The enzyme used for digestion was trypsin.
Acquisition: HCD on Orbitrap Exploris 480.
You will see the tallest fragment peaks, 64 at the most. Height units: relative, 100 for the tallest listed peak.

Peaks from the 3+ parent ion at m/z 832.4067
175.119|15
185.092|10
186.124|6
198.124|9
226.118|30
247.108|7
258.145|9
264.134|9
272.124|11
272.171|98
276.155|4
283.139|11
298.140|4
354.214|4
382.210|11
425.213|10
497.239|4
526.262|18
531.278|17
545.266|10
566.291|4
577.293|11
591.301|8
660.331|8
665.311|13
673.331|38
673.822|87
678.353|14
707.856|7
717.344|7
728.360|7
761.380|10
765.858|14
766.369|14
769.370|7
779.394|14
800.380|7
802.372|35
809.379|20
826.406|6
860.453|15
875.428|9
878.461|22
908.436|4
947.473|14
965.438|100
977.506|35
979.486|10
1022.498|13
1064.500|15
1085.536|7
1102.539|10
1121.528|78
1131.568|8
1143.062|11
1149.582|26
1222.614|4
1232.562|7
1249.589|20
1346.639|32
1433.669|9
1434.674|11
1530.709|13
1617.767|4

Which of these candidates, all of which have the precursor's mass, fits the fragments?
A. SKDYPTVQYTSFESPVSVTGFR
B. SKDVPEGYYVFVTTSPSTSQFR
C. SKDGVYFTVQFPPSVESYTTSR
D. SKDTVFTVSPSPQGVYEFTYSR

SKDTVFTVSPSPQGVYEFTYSR, choice D.

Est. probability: 99%
Fragment ions: 965.44 is y7 | 673.82 is y11^2 | 1121.53 is y9 | 673.33 is y5 | 802.37 is y6 | 1346.64 is y11 | 226.12 is internal-PQ | 1149.58 is b11 | 878.46 is b8 | 809.38 is y14^2 | 1249.59 is y10 | 526.26 is y4 | 531.28 is b5 | 1064.50 is y8 | 175.12 is y1 | 860.45 is b8-18 | 678.35 is b6 | 947.47 is b9-18 | 765.86 is y13^2 | 779.39 is b7 | 665.31 is y11-17^2 | 1530.71 is y13 | 283.14 is internal-PQG | 272.12 is internal-SPS | 382.21 is internal-PQGV | 1434.67 is y12 isotope | 425.21 is y3 | 185.09 is internal-SP | 761.38 is b7-18 | 1433.67 is y12 | 198.12 is b2-18 | 660.33 is b6-18 | 1131.57 is b11-18 | 1232.56 is y10-17 | 717.34 is y12^2 | 800.38 is y14-18^2 | 826.41 is prec-18^3 | 566.29 is b11-18^2 | 1617.77 is y14
Apparently also in the isolation window: QYFLQHVNQNTVFFHSLDEK/3 at m/z 832.08, with 276.16 is y2 | 591.30 is y5 | 728.36 is y6 | 875.43 is y7 | 1022.50 is y8 | 1222.61 is y10